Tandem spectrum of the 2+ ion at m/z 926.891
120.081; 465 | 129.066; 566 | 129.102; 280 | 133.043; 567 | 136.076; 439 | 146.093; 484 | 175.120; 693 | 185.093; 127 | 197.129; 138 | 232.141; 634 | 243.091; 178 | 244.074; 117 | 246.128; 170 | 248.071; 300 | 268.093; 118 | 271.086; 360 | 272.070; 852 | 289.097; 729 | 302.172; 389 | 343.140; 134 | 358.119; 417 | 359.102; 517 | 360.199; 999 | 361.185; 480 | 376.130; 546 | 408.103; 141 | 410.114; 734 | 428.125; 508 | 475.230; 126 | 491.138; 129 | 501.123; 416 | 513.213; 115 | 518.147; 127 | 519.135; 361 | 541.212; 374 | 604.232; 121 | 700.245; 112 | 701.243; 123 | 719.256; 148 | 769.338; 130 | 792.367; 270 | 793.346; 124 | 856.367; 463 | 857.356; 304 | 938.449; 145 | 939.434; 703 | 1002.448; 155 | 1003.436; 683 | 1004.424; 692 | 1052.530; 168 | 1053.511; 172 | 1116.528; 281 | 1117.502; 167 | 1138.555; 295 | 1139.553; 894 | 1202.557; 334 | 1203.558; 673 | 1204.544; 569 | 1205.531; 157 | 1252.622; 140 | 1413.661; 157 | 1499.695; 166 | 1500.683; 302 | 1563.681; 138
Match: QC(cam)SC(cam)ISIFSFM(ox)N(deam)QGR with an M+1 precursor (moderate, 80%) or QC(cam)SC(cam)ISIFSFM(ox)NQ(deam)GR with an M+1 precursor (very low, 5%)
Observed mass: 1851.767 Da (M+1 peak)
Fragment annotation, assuming the first: {"immonium F": 120.081, "immonium C(cam)": 133.043, "y1": 175.120, "y2": 232.141, "internal C(cam)S": 248.071, "b2-H2O": 271.086, "b2-NH3": 272.070, "b2": 289.097, "b3-H2O": 358.119, "b3-NH3": 359.102, "y3": 360.199, "b3": 376.130, "internal C(cam)SC(cam)": 408.103, "y4": 475.230, "b4-H2O": 518.147, "b4-NH3": 519.135, "b6-NH3": 719.256, "y6": 769.338, "y7-CH4SO": 792.367, "y7": 856.367, "y8-CH4SO": 939.434, "y8": 1003.436, "y9": 1116.528, "y10-CH4SO": 1139.553, "y10": 1203.558, "y13-CH4SO": 1499.695, "y13": 1563.681}

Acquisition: Organism of origin: Corallium rubrum. The protease here was trypsin. Acquisition was done on Q Exactive HF.